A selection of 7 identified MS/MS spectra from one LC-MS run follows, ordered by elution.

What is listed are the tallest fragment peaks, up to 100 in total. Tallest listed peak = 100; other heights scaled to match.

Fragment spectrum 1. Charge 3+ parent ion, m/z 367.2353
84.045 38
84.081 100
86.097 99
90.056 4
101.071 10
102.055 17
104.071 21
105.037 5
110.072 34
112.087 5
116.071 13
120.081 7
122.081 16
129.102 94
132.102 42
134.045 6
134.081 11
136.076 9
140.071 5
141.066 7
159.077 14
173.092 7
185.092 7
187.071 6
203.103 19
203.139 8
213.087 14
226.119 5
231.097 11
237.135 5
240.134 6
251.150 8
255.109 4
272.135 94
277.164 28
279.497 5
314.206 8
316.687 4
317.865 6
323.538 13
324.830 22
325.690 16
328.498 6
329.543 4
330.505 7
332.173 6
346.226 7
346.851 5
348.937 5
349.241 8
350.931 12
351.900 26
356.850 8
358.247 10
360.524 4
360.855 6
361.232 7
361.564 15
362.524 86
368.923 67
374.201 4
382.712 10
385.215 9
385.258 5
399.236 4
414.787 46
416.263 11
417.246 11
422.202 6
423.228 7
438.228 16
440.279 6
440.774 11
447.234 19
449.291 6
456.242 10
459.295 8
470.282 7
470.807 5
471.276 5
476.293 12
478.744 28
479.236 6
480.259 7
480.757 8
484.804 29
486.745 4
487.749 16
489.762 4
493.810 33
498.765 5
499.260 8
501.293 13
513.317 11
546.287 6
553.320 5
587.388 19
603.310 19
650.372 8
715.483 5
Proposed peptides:
1. RDLKKKQAL (0.99)
Molecular formula: C48H90N16O13
Backbone bonds with an ion: 7 of 8
Taxon: Homo sapiens
Marked peaks:
- 84.081: immonium K-NH3
- 86.097: immonium L/I
- 272.135: b2
- 414.787: y7++
- 132.102: y1
- 84.045: immonium Q-NH3
- 484.804: b8++
- 587.388: y5
- 361.564: parent-NH3+++
- 476.293: b8-NH3++
- 513.317: b4
- 440.774: b7-NH3++
- 101.071: immonium Q
- 358.247: y6++
- 385.215: b3
- 203.139: y2
- 459.295: y4
- 361.232: parent-H2O+++
- 449.291: b7++
- 440.279: b7-H2O++
- 715.483: y6
- 385.258: b6++
- 112.087: immonium R-NH3
- 255.109: b2-NH3

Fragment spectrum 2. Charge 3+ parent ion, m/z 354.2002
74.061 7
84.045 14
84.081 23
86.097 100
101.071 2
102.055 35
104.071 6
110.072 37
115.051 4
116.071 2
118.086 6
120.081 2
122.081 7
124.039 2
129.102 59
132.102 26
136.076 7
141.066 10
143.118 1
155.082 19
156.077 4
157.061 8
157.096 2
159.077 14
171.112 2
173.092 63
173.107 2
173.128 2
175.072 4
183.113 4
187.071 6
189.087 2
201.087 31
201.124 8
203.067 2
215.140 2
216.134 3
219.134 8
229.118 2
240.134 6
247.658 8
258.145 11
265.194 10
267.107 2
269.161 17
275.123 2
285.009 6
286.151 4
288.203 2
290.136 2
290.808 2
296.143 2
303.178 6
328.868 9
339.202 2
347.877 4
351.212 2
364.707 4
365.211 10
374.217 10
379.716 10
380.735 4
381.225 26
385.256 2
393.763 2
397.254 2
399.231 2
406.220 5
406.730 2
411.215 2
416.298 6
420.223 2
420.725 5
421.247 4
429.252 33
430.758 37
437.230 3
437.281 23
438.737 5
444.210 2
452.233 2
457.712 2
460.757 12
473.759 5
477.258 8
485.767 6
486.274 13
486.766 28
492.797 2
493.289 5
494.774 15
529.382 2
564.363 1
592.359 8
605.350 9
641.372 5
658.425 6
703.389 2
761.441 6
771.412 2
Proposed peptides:
1. AEVGVKAHHL (0.99)
Molecular formula: C47H77N15O13
Backbone bonds with an ion: 7 of 9
Taxon: Homo sapiens
Marked peaks:
- 86.097: immonium L/I
- 173.092: a2
- 129.102: int(VG-CO)
- 430.758: y8++
- 110.072: immonium H
- 102.055: immonium E
- 201.087: b2
- 486.766: y9-NH3++
- 132.102: y1
- 381.225: y7++
- 84.081: immonium K-NH3
- 269.161: y2
- 84.045: immonium E-H2O
- 486.274: y9-H2O++
- 605.350: y5
- 477.258: y4
- 201.124: int(EV-CO)
- 761.441: y7
- 303.178: y5++
- 406.220: y3
- 157.096: int(VG)
- 275.123: int(HH)
- 229.118: int(EV)

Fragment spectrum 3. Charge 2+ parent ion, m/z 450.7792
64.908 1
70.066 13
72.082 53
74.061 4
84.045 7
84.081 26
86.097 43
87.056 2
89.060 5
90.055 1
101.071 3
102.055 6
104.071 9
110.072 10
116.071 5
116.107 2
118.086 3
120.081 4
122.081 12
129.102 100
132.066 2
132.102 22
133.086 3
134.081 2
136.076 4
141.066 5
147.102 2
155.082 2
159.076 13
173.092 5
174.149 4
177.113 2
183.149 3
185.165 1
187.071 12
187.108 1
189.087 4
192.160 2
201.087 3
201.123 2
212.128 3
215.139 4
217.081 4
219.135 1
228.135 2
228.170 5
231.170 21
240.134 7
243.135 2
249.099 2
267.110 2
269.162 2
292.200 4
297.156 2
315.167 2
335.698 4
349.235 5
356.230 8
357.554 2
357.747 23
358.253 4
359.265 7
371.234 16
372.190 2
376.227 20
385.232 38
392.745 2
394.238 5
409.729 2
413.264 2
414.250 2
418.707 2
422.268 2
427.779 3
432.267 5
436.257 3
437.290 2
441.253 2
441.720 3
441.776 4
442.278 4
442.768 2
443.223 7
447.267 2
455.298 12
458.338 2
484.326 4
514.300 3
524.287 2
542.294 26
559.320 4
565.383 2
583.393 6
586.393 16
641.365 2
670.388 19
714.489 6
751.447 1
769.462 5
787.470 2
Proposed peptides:
1. GEKGAVKVL (0.99)
Molecular formula: C40H73N11O12
Backbone bonds with an ion: 8 of 8
Taxon: Homo sapiens
Marked peaks:
- 72.082: immonium V
- 86.097: immonium L/I
- 385.232: b8++
- 84.081: immonium K-NH3
- 542.294: b6
- 357.747: y7++
- 132.102: y1
- 231.170: y2
- 376.227: b8-H2O++
- 670.388: b7
- 586.393: y6
- 159.076: a2
- 187.071: b2
- 356.230: int(KGAV)
- 84.045: immonium E-H2O
- 443.223: b5
- 359.265: y3
- 714.489: y7
- 102.055: immonium E
- 349.235: y7-NH3++
- 769.462: b8
- 228.170: int(VK)
- 441.776: parent-H2O++
- 335.698: b7++
- 514.300: a6
- 524.287: b6-H2O
- 422.268: y8++
- 228.135: int(GAV)
- 297.156: b3-H2O
- 413.264: y8-H2O++
- 372.190: b4
- 315.167: b3
- 458.338: y4
- 751.447: b8-H2O

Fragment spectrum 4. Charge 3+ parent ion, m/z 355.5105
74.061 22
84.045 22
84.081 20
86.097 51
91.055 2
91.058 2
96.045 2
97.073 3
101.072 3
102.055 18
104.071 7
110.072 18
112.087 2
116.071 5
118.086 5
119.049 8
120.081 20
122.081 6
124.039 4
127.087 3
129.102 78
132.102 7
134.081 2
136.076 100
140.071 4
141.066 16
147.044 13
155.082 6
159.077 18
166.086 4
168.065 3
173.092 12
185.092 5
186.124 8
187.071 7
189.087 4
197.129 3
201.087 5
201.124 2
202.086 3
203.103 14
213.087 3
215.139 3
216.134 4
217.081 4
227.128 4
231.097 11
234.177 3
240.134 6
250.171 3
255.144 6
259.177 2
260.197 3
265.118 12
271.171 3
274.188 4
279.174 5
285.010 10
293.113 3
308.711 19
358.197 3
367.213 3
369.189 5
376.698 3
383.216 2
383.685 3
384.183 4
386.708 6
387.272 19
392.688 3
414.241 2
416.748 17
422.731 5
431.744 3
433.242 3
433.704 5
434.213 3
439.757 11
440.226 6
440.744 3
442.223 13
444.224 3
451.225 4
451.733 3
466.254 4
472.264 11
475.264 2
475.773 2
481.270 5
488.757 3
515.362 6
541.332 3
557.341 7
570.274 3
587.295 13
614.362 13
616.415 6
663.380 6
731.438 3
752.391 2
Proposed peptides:
1. YEGKFANHV (0.99)
Molecular formula: C49H69N13O14
Backbone bonds with an ion: 8 of 8
Taxon: Homo sapiens
Marked peaks:
- 136.076: immonium Y
- 84.045: immonium E-H2O
- 120.081: immonium F
- 84.081: immonium K-NH3
- 110.072: immonium H
- 102.055: immonium E
- 442.223: y8-H2O++
- 587.295: y5
- 265.118: a2
- 386.708: y7++
- 440.226: y4
- 255.144: y2
- 118.086: y1
- 369.189: y3
- 451.225: y8++
- 570.274: y5-NH3
- 293.113: b2
- 358.197: y6++

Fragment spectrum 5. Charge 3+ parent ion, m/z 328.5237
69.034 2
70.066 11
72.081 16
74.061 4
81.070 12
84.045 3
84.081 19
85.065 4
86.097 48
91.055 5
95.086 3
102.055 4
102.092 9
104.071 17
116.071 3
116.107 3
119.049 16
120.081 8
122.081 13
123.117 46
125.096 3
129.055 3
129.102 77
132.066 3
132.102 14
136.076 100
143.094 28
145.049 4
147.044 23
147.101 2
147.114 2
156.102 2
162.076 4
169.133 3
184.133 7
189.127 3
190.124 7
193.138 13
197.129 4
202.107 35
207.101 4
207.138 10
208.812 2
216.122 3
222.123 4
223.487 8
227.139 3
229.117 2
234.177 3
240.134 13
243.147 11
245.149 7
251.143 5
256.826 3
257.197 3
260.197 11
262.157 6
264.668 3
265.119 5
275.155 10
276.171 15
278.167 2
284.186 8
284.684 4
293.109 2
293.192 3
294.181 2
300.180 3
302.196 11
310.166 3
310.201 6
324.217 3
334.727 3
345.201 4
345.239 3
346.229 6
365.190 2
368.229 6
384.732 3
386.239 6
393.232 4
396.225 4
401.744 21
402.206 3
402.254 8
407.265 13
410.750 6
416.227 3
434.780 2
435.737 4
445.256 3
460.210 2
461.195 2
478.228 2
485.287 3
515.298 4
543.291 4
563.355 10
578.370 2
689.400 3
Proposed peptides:
1. YEKGVFKL (0.99)
Molecular formula: C48H74N10O12
Backbone bonds with an ion: 7 of 7
Taxon: Homo sapiens
Marked peaks:
- 136.076: immonium Y
- 86.097: immonium L/I
- 401.744: y7-H2O++
- 84.081: immonium K-NH3
- 72.081: immonium V
- 132.102: y1
- 407.265: y3
- 260.197: y2
- 563.355: y5
- 120.081: immonium F
- 346.229: y6++
- 410.750: y7++
- 265.119: a2
- 102.055: immonium E
- 84.045: immonium E-H2O
- 478.228: b4

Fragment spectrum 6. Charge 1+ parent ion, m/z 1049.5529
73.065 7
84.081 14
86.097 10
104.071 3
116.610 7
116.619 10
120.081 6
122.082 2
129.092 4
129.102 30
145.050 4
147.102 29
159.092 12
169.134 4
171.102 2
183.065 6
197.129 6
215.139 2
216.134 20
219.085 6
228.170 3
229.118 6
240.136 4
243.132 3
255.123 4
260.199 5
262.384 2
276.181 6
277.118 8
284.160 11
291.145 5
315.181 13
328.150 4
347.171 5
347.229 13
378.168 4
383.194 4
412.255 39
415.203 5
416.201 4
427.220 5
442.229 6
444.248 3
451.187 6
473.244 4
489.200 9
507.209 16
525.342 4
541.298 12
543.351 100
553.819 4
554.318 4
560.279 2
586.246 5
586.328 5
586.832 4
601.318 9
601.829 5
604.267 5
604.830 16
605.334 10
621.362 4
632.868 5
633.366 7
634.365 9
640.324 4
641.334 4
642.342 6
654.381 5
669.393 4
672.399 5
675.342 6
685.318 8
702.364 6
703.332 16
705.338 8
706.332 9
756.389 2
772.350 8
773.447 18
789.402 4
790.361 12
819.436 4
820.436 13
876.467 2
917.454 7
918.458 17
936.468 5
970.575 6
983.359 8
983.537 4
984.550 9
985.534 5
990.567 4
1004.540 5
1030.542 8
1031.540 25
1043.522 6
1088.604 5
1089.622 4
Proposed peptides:
1. FETEPVSKL (0.99)
Molecular formula: C48H76N10O16
Backbone bonds with an ion: 7 of 8
Taxon: Homo sapiens
Marked peaks:
- 543.351: y5
- 412.255: int(PVSK)
- 1031.540: parent-H2O
- 773.447: y7
- 918.458: b8
- 703.332: b6
- 507.209: b4
- 84.081: immonium K-NH3
- 347.229: y3
- 790.361: b7
- 284.160: int(PVS)
- 86.097: immonium L/I
- 489.200: b4-H2O
- 277.118: b2
- 685.318: b6-H2O
- 772.350: b7-H2O
- 120.081: immonium F
- 427.220: int(TEPV)
- 260.199: y2
- 654.381: y6-H2O
- 672.399: y6
- 604.267: b5
- 586.246: b5-H2O
- 378.168: b3
- 525.342: y5-H2O
- 328.150: int(TEP)

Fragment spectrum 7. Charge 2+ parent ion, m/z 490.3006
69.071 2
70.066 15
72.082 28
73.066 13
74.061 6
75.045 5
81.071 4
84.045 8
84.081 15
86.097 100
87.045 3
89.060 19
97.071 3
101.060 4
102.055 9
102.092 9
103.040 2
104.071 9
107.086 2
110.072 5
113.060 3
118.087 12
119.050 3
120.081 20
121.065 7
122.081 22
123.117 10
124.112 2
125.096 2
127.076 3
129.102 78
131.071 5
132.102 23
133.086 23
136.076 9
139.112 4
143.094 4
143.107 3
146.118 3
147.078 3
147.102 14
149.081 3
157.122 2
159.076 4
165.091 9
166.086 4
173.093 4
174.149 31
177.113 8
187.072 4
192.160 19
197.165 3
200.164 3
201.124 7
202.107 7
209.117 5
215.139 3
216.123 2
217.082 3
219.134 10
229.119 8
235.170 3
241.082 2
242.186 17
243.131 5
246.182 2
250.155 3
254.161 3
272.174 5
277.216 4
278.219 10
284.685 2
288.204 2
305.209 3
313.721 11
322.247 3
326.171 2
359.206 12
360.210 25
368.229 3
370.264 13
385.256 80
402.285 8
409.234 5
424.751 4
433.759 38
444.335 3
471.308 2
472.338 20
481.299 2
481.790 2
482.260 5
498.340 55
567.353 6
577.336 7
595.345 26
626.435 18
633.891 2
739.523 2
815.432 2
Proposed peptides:
1. [-17.0265]-QELKIPRL (0.99)
Molecular formula: C45H78N12O12
Backbone bonds with an ion: 6 of 7
Taxon: Homo sapiens
Marked peaks:
- 86.097: immonium L/I
- 385.256: y3
- 498.340: y4
- 595.345: b5
- 132.102: y1
- 626.435: y5
- 84.081: immonium K-NH3
- 70.066: immonium P
- 370.264: y6++
- 313.721: y5++
- 102.055: immonium E
- 84.045: a1
- 577.336: b5-H2O
- 567.353: a5
- 482.260: b4
- 424.751: b7++
- 305.209: y5-NH3++
- 368.229: y3-NH3
- 739.523: y6
- 241.082: b2
- 326.171: a3
- 481.299: parent-H2O++
- 481.790: parent-NH3++
- 288.204: y2

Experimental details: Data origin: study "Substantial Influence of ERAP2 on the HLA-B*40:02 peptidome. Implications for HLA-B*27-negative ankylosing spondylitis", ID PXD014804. The sample originates from Homo sapiens. The study asks how the aminopeptidase ERAP2 shapes the peptide repertoire presented by HLA-B*40:02, an MHC class I allele linked to ankylosing spondylitis. HLA-B*40:02-bound peptides from wild-type and CRISPR ERAP2-knockout C1R-B*40:02 transfectant cells were compared by label-free quantitative LC-MS/MS, with three independent preparations per cell line. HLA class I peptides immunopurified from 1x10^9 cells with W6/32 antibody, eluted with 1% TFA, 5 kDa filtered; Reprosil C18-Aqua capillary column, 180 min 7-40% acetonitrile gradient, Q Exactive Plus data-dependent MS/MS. Recorded for this sample: strain: HMy2.C1R transfected with HLA-B*40:02; material: B lymphoblastoid cells; extract: HLA class I-bound peptides (W6/32 immunoaffinity, acid elution). No digest: the peptides were measured without adding a protease. The method of fragmentation was HCD.